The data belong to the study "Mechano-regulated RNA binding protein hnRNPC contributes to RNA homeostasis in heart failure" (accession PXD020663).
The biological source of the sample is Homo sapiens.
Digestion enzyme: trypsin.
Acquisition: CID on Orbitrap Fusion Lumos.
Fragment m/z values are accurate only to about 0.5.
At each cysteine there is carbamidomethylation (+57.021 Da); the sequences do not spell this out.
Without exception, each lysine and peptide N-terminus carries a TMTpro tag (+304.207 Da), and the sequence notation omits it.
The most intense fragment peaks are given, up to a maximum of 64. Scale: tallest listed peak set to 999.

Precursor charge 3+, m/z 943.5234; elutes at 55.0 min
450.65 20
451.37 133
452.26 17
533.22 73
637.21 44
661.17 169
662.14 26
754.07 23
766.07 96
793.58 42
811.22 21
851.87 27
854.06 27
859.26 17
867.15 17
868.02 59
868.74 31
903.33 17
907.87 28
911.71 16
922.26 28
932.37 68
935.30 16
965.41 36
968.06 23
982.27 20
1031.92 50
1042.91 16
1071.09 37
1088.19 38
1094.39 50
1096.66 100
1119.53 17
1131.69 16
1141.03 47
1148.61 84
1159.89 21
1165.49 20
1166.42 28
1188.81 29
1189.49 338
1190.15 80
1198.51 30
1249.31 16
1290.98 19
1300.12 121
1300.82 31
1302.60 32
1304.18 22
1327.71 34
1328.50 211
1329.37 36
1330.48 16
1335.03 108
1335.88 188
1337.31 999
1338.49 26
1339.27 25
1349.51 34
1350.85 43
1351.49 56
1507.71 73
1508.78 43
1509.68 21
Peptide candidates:
1) LDKENAIDRAEQAEADK [tentative, 50%]
2) LDKENALDRAEQAEADK [tentative, 50%]
These differ only by I and L, which have the same mass.
Precursor neutral mass: 2827.548 Da
Annotation under the best match:
533.22 b2
637.21 y3
661.17 y9 2+
1031.92 b13 2+
1094.39 y7
1096.66 b14 2+
1148.61 y15 2+
1165.49 y8
1189.49 b16 2+
1507.71 b8
1508.78 b8 isotope